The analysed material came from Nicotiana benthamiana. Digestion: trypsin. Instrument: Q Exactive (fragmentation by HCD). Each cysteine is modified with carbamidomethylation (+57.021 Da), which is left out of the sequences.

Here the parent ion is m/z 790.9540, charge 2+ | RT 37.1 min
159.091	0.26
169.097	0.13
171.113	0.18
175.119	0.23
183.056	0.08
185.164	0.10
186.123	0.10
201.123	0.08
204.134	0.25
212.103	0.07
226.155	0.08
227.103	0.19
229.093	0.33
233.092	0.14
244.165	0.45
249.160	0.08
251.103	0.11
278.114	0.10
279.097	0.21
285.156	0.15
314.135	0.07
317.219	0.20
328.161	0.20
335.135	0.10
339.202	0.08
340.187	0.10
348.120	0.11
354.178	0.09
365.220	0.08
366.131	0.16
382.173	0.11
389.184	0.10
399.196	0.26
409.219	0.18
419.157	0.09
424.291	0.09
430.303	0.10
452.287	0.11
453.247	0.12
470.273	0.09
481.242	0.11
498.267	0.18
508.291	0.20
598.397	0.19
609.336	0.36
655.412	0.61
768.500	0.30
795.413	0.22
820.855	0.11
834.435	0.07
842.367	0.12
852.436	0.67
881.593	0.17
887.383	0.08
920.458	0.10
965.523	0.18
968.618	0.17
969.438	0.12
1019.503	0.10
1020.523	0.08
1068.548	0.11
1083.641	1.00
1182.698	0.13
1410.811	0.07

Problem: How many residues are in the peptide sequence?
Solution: The peptide has 16 residues.

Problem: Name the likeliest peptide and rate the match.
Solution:
1. AVNNVN(+0.98)SIIGPALIGK, probability 99%

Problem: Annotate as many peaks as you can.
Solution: [(169.097, "int(PA)"), (171.113, "b2"), (186.123, "y2-H2O"), (201.123, "int(SI)"), (204.134, "y2"), (229.093, "int(NN)"), (285.156, "b3"), (317.219, "y3"), (328.161, "int(VNN)"), (339.202, "int(IGPA)"), (382.173, "b4-NH3"), (399.196, "b4"), (430.303, "y4"), (452.287, "int(PALIG)"), (470.273, "a5"), (481.242, "b5-NH3"), (498.267, "b5"), (598.397, "y6"), (655.412, "y7"), (768.500, "y8"), (881.593, "y9"), (968.618, "y10"), (1083.641, "y11"), (1182.698, "y12"), (1410.811, "y14")]

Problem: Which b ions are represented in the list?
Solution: b2, b3, b4 and b5.

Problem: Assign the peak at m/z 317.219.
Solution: The identity of the m/z 317.219 peak is y3: the last 3 residues (IGK), charge 1+.

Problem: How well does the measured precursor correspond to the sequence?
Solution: theoretical_mz=790.9540; error=+0.1 ppm.

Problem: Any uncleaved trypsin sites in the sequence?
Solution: None.